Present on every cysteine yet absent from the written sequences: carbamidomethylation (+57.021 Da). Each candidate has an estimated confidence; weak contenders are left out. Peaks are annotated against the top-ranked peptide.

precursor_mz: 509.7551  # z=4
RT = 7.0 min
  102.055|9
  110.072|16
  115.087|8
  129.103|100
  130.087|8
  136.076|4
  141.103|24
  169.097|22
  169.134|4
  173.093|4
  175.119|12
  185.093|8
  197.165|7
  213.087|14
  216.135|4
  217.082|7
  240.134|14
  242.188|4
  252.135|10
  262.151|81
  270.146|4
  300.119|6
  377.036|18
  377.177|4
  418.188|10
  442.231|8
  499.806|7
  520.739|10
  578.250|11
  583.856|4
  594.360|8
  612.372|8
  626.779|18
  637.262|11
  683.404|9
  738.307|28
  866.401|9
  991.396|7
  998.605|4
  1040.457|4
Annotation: 175.119 = y1 +R, 262.151 = y2 +S, 377.177 = y3 +D, 637.262 = y5 +EM, 738.307 = y6 +T, 866.401 = y7 +K, 1040.457 = y9 +SS, 520.739 = y9^2, 578.250 = y10^2 +D, 626.779 = y11^2 +P, 418.188 = y11^3, 242.188 = b2 +KL, 612.372 = b6, 683.404 = b7 +A, 594.360 = b6-18, 141.103 = int(PA-28), 169.097 = int(PA), 173.093 = int(AT), 185.093 = int(PD-28), 213.087 = int(PD), 216.135 = int(SK), 252.135 = int(PAT-18), 270.146 = int(PAT), 300.119 = int(PDS), 442.231 = int(PATTA), 102.055 = immonium E
Top candidate: KLPATTATPDSSKTEMDSR
Match confidence: 99%
Other contenders: none close
Mass error: +1.0 ppm
Species: Homo sapiens
Observed mass: 2034.991 Da

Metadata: Sample: Homo sapiens. Sample conditions: material: PBMC supernatant (secretome). The enzyme used for digestion was trypsin. Dissociation method: HCD.